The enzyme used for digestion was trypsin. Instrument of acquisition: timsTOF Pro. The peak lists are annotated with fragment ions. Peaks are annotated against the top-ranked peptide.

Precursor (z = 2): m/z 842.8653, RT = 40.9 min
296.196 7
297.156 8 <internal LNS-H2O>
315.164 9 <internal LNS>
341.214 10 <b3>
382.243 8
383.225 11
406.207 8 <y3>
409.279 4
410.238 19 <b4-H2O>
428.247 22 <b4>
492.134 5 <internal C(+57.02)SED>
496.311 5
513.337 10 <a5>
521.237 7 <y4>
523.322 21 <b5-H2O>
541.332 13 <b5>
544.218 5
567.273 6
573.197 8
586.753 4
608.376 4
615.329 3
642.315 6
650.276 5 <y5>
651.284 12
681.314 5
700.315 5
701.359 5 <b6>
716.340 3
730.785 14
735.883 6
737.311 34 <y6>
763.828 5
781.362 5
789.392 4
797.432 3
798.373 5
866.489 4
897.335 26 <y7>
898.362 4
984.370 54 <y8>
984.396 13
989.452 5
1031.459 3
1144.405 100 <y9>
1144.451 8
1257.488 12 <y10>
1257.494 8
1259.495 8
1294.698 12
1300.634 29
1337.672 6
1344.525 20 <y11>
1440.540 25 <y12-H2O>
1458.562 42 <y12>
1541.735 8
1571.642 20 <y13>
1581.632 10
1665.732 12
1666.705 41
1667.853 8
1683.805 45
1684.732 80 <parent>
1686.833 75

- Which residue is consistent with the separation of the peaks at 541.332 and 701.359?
  Spacing 160.027 -> cysteine (C) with carbamidomethylation, residue mass 160.031.

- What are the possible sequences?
  LLNSLC(+57.02)SC(+57.02)SEDC(+57.02)VK, probability 99%

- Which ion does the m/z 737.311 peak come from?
  m/z 737.311 is due to y6, that is, the last 6 residues (SEDCVK), charge 1+.

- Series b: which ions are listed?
  b3, b4, b5 and b6.

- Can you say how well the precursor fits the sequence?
  The theoretical value, m/z 842.8706, yields a relative error of -6.3 ppm.